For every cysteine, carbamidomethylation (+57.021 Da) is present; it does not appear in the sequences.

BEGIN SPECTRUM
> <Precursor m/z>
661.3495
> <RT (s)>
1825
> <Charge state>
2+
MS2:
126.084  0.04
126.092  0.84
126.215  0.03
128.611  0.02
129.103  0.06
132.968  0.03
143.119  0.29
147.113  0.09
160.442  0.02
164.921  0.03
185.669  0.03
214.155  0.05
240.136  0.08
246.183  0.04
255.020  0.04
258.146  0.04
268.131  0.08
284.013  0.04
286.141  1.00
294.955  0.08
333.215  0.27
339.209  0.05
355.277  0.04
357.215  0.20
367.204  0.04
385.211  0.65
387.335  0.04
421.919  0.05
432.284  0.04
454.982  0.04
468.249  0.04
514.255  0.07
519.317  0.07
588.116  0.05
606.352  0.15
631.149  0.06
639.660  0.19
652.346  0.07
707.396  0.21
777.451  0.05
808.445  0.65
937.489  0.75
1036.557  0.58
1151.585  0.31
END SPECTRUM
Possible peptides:
1. [Acetyl]-KDVETTSSVSVK	0.98
Chemical formula: C55H96N14O23; Calculated monoisotopic mass: 1320.6773 Da; Bonds covered: 11 of 11; Protein match: BRCA1-A complex subunit RAP80 (UIMC1, Q96RL1); Measured neutral mass: 1320.684 Da
Marked peaks: 129.10 (y1-H2O); 143.12 (a1); 147.11 (y1); 246.18 (y2); 258.15 (a2); 268.13 (b2-H2O); 286.14 (b2); 333.22 (y3); 357.22 (a3); 367.20 (b3-H2O); 385.21 (b3); 432.28 (y4); 514.26 (b4); 519.32 (y5); 606.35 (y6); 652.35 (p-H2O^2); 707.40 (y7); 808.45 (y8); 937.49 (y9); 1036.56 (y10); 1151.59 (y11)

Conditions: The sample analysed here came from Homo sapiens. Digestion: trypsin. Fragmentation | HCD.